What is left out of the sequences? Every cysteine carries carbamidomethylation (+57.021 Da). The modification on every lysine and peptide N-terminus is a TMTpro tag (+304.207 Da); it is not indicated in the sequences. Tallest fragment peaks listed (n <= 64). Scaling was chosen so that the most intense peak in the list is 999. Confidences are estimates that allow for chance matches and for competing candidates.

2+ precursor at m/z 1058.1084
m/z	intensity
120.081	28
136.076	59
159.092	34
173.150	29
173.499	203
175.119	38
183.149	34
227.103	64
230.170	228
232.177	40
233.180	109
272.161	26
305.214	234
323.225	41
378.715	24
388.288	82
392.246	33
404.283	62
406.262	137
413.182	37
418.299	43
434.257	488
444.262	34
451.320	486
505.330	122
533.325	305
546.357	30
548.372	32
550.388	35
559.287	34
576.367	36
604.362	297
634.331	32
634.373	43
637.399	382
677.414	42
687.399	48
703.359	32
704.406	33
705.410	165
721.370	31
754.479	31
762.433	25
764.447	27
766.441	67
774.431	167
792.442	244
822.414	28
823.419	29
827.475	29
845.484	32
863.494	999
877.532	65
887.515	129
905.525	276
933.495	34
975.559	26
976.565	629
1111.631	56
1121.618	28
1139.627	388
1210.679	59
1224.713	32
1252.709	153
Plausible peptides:
1) EVATSLAYLPEWK 90%
Modifications: only the fixed ones
Monoisotopic mass: 2114.1909 Da
Bond coverage: 12 of 12
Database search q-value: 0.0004
Observed mass: 2114.202 Da
Order not fixed by the main ion series: none
Peak identities: 136.076 (imm(Y)) | 159.092 (imm(W)) | 227.103 (internal PE) | 272.161 (internal VAT) | 305.214 (intact tag) | 406.262 (a1) | 413.182 (internal PEW) | 434.257 (b1) | 451.320 (y1) | 505.330 (a2) | 533.325 (b2) | 576.367 (a3) | 604.362 (b3) | 637.399 (y2) | 677.414 (a4) | 687.399 (b4-H2O) | 705.410 (b4) | 764.447 (a5) | 766.441 (y3) | 774.431 (b5-H2O) | 792.442 (b5) | 845.484 (y4-H2O) | 863.494 (y4) | 877.532 (a6) | 887.515 (b6-H2O) | 905.525 (b6) | 976.565 (b7) | 1111.631 (a8) | 1121.618 (b8-H2O) | 1139.627 (b8) | 1210.679 (y7) | 1224.713 (a9) | 1252.709 (b9)

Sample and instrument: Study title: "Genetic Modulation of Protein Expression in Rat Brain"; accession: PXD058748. The sample comes from Rattus norvegicus. Experimental condition: material: whole brain. Digestion enzyme: trypsin. Fragmentation by HCD; spectra measured on Orbitrap Fusion.